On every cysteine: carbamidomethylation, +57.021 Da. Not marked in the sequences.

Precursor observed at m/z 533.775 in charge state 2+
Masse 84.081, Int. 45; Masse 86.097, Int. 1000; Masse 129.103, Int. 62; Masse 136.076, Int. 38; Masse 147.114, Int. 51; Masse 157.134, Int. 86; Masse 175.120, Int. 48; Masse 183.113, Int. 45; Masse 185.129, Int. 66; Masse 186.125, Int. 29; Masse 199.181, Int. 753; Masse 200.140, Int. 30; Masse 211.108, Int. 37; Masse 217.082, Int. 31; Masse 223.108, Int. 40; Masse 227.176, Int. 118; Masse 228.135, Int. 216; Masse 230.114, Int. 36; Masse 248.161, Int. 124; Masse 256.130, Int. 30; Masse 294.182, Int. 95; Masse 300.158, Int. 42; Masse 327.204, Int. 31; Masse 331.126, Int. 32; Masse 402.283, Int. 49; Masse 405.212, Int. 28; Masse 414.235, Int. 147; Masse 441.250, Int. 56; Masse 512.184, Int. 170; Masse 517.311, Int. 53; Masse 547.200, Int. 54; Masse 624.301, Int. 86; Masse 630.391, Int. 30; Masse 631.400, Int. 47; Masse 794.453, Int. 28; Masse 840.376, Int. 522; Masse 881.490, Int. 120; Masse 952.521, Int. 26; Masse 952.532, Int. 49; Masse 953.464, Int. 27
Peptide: LISESNEFK
Confidence in the match: almost certain, 99%
Elemental formula: C47H75N11O17
Theoretical neutral mass: 1065.5342 Da
Matched intensity: 62%
Backbone bonds with an ion: 5 of 8
Taxon: Sordaria macrospora
Fragment assignments: imm(K-NH3) 84.081, imm(L/I) 86.097, y1-H2O 129.103, y1 147.114, a2 199.181, SE internal 217.082, b2 227.176, y2 294.182, ESN internal 331.126, y3-H2O 405.212, y5 624.301, y7 840.376, y8 953.464

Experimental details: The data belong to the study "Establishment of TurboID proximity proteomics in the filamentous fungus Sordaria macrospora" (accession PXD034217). The sample comes from Sordaria macrospora. Proteins were digested with trypsin. Spectra from Q Exactive HF. The peak lists were processed by MaxQuant, which moves fragments of known charge to their 1+ m/z.